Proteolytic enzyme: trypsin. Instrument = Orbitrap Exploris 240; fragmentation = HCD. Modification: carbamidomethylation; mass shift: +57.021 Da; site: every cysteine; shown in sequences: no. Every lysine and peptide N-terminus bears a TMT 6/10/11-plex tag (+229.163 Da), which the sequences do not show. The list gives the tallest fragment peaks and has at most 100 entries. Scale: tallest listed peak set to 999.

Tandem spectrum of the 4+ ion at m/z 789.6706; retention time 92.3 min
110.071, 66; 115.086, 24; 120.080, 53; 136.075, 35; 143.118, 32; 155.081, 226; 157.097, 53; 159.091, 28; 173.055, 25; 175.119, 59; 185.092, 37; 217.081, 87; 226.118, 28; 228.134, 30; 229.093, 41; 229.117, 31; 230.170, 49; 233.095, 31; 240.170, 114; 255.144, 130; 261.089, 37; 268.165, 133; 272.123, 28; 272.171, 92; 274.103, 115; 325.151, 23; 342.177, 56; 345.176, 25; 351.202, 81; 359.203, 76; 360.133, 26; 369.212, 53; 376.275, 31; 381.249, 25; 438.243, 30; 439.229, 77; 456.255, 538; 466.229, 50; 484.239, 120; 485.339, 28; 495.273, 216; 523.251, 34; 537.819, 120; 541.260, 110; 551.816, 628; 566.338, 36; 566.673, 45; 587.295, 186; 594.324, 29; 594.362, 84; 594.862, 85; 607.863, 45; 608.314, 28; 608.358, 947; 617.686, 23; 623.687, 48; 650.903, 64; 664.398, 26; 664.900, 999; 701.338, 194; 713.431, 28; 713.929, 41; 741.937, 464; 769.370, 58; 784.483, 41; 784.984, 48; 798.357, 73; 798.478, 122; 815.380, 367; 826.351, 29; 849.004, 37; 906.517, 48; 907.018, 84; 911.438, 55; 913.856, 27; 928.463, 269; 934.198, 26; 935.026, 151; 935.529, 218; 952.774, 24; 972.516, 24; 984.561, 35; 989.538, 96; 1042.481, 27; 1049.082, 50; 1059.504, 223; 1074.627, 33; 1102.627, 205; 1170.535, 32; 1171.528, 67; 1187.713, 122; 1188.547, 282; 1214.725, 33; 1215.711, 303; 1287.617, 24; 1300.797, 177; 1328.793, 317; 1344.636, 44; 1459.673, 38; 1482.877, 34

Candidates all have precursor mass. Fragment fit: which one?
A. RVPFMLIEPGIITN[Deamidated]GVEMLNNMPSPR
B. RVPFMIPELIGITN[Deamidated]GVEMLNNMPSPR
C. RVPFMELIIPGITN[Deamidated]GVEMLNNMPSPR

C, i.e. RVPFMELIIPGITN[Deamidated]GVEMLNNMPSPR. Matching b and y ions: 24 for A, 23 for B and 31 for C.

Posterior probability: 99%
What each peak is: 175.119 (y1), 272.171 (y2), 359.203 (y3), 456.255 (y4), 587.295 (y5), 701.338 (y6), 815.380 (y7), 928.463 (y8), 1059.504 (y9), 1188.547 (y10), 1287.617 (y11), 1344.636 (y12), 1459.673 (y13), 485.339 (b2), 989.538 (b6), 495.273 (b6^2), 1102.627 (b7), 551.816 (b7^2), 1215.711 (b8), 608.358 (b8^2), 1328.793 (b9), 664.900 (b9^2), 713.431 (b10^2), 1482.877 (b11), 741.937 (b11^2), 798.478 (b12^2), 849.004 (b13^2), 906.517 (b14^2), 935.026 (b15^2), 984.561 (b16^2), 1049.082 (b17^2), 255.144 (y2-17), 342.177 (y3-17), 438.243 (y4-18), 439.229 (y4-17), 798.357 (y7-17), 911.438 (y8-17), 1042.481 (y9-17), 1170.535 (y10-18), 1171.528 (y10-17), 972.516 (b6-17), 1074.627 (a7), 1187.713 (a8), 1300.797 (a9), 155.081 (int. PG), 157.097 (int. GV), 173.055 (int. N[Deamidated]G), 185.092 (int. PS), 217.081 (int. TN[Deamidated]), 228.134 (int. LN), 229.093 (int. NN), 229.117 (int. VE), 233.095 (int. ME-28), 261.089 (int. ME), 268.165 (int. IPG), 272.123 (int. N[Deamidated]GV), 274.103 (int. TN[Deamidated]G), 360.133 (int. NNM), 369.212 (int. PGIT), 381.249 (int. IIPG), 484.239 (int. PGITN[Deamidated]), 541.260 (int. PGITN[Deamidated]G), 120.080 (imm(F)), 230.170 (tag ion), 713.929 (b10^2 iso1), 907.018 (b14^2 iso1), 935.529 (b15^2 iso1)